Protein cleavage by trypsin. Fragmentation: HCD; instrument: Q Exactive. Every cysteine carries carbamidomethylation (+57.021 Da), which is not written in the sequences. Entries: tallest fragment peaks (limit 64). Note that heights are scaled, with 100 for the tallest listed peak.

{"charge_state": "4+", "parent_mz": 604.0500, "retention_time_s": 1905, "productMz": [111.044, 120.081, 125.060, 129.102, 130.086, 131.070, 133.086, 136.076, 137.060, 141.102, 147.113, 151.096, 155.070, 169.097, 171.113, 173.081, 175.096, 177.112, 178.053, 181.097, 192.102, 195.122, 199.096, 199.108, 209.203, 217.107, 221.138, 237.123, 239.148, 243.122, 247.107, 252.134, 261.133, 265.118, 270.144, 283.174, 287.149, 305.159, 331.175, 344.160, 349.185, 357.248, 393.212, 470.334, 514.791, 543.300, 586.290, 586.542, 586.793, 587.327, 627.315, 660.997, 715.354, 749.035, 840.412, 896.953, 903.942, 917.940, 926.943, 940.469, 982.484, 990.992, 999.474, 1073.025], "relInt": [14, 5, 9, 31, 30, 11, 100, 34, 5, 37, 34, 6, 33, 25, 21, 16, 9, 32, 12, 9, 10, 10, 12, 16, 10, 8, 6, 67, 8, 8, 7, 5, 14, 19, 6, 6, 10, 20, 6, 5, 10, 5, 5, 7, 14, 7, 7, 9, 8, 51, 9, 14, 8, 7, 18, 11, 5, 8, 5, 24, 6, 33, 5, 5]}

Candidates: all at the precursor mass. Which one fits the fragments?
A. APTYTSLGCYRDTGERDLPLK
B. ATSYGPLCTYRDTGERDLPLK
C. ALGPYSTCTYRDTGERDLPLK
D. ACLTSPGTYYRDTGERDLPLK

Best fit: A

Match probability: 99%
Annotated peaks: 129.102 [y1-H2O], 130.086 [y1-NH3], 136.076 [immonium Y], 141.102 [a2], 147.113 [y1], 169.097 [b2], 252.134 [b3-H2O], 270.144 [b3], 357.248 [y3], 470.334 [y4], 514.791 [y9^2+], 586.290 [y20^4+], 586.542 [y20^4+ isotope], 586.793 [y20^4+ 2nd isotope], 627.315 [y16^3+], 660.997 [y17^3+], 715.354 [y18^3+], 749.035 [y19^3+], 840.412 [y14^2+], 896.953 [y15^2+], 940.469 [y16^2+], 982.484 [y17-NH3^2+], 990.992 [y17^2+]